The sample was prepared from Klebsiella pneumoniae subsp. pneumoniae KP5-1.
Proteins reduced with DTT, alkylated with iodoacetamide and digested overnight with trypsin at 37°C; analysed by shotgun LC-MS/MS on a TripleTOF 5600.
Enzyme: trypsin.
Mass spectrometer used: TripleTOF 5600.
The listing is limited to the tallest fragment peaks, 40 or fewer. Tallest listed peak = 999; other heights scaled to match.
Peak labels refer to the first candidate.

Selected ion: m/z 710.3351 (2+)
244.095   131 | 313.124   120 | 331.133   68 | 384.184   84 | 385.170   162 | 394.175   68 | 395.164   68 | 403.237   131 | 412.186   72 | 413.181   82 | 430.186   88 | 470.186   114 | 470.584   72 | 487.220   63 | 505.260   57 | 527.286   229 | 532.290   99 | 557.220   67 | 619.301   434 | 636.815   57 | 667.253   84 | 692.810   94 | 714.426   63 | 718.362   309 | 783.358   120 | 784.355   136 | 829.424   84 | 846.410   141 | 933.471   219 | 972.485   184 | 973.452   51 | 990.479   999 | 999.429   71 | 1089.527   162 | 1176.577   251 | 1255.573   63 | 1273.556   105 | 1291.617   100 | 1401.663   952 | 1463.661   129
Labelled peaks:
244.095: b2
313.124: b3-H2O
331.133: b3
403.237: y4
412.186: b4-H2O
413.181: b4-NH3
430.186: b4
470.186: b5-NH3
487.220: b5
532.290: y5
557.220: b6-NH3
619.301: y6
718.362: y7
783.358: b8-H2O
784.355: b8-NH3
829.424: y8-NH3
846.410: y8
933.471: y9
972.485: y10-H2O
973.452: y10-NH3
990.479: y10
999.429: b10-H2O
1089.527: y11
1176.577: y12
1255.573: b13-H2O
1273.556: b13
1291.617: y13
What it could be:
- QDSVGSQVSEGAQK, probability 99%
Elemental formula: C56H94N18O25
Calculated monoisotopic mass: 1418.6638 Da
Share of listed intensity explained: 68%